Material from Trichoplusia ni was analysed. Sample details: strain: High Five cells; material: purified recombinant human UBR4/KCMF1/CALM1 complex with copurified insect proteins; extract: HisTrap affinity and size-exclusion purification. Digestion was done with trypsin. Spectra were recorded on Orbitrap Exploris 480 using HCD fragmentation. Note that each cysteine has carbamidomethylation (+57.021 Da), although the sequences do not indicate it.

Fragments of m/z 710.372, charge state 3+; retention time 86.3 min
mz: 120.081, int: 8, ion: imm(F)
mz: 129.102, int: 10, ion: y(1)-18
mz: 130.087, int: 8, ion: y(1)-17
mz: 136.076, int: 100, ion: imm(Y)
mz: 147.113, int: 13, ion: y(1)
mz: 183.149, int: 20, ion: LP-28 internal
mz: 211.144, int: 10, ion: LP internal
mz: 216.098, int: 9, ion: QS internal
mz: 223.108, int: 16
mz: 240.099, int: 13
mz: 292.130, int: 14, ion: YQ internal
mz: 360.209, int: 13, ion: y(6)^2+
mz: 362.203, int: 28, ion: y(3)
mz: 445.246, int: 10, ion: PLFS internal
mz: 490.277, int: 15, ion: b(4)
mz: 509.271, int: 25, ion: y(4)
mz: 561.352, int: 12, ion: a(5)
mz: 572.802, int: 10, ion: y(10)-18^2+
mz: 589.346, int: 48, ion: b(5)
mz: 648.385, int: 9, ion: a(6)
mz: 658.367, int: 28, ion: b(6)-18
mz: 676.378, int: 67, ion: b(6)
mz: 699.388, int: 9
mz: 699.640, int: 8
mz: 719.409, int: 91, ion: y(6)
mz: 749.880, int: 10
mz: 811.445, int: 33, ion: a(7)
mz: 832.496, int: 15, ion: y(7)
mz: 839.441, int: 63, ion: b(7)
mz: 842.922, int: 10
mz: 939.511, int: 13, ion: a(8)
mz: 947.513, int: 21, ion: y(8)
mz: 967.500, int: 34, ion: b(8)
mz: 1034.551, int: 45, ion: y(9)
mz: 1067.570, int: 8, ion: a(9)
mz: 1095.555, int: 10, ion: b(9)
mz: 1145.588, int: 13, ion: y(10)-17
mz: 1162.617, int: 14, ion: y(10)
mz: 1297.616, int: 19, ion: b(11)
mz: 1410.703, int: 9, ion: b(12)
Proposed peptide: FRSVVSYQQSDLPLFSQK
Confidence: 0.99
Molecular formula: C97H149N25O29 | Calculated monoisotopic mass: 2128.0953 Da | Explained intensity: 93% | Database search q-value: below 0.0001 | Species: Trichoplusia ni | Stretches of unproven order: F1-V4, P13-L14, S16-Q17